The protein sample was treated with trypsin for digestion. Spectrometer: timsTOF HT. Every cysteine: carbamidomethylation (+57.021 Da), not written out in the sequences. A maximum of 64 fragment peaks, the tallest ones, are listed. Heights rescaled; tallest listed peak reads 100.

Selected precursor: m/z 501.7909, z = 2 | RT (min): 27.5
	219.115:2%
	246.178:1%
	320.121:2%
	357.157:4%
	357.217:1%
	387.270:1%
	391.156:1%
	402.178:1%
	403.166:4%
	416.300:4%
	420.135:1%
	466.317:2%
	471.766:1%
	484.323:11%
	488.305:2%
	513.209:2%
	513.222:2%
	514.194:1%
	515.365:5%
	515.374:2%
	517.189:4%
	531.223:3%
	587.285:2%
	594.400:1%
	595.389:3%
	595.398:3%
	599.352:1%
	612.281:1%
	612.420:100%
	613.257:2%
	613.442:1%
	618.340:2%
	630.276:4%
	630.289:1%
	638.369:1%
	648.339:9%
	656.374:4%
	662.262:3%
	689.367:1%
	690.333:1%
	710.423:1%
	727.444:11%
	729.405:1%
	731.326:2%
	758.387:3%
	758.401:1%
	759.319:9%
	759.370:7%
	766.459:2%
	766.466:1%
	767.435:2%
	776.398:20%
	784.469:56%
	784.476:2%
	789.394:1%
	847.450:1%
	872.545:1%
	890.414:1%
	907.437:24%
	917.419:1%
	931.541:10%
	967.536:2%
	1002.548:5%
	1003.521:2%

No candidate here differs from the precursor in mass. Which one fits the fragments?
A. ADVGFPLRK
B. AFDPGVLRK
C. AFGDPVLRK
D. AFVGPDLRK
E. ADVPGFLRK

C - AFGDPVLRK. b and y ions matched in the spectrum: 3 for A, 6 for B, 9 for C, 5 for D and 3 for E.

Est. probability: 0.99
Identified fragments: 612.420 = y5; 784.469 = y7; 727.444 = y6; 931.541 = y8; 515.365 = y4; 416.300 = y3; 595.389 = y5-NH3; 466.317 = internal-PVLR; 767.435 = y7-NH3; 766.459 = y7-H2O; 587.285 = b6; 219.115 = b2; 710.423 = y6-NH3; 391.156 = b4